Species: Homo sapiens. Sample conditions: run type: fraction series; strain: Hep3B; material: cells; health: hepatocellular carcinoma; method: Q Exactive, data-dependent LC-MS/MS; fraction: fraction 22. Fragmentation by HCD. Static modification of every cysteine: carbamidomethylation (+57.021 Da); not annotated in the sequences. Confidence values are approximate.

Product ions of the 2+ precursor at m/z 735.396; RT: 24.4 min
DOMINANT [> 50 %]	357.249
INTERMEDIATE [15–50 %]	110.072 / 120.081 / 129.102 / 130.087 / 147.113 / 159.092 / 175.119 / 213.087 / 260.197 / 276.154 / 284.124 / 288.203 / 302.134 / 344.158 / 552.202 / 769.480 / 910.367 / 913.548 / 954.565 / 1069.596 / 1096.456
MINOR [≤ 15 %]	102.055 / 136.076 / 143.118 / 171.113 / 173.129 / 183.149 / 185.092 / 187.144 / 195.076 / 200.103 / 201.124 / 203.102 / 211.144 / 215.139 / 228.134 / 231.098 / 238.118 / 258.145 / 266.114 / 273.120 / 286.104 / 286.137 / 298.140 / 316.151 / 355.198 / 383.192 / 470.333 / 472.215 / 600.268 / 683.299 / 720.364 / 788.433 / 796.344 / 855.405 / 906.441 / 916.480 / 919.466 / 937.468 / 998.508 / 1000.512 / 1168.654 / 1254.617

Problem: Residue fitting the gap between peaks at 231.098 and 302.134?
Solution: A gap of 71.036 fits alanine (A), residue mass 71.037.

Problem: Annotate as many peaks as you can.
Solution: [(147.113, "y1"), (260.197, "y2"), (357.249, "y3"), (470.333, "y4"), (769.480, "y7"), (954.565, "y9"), (1069.596, "y10"), (1168.654, "y11"), (231.098, "b2"), (302.134, "b3"), (129.102, "y1-H2O"), (130.087, "y1-NH3"), (213.087, "b2-H2O"), (284.124, "b3-H2O"), (383.192, "b4-H2O"), (683.299, "b7-H2O"), (102.055, "a1"), (203.102, "a2"), (143.118, "internal AV-CO"), (171.113, "internal AV"), (183.149, "internal IP-CO"), (211.144, "internal IP")]

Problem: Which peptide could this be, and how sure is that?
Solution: ETAVN[+0.9840]GQGELIPLK
Confidence: firm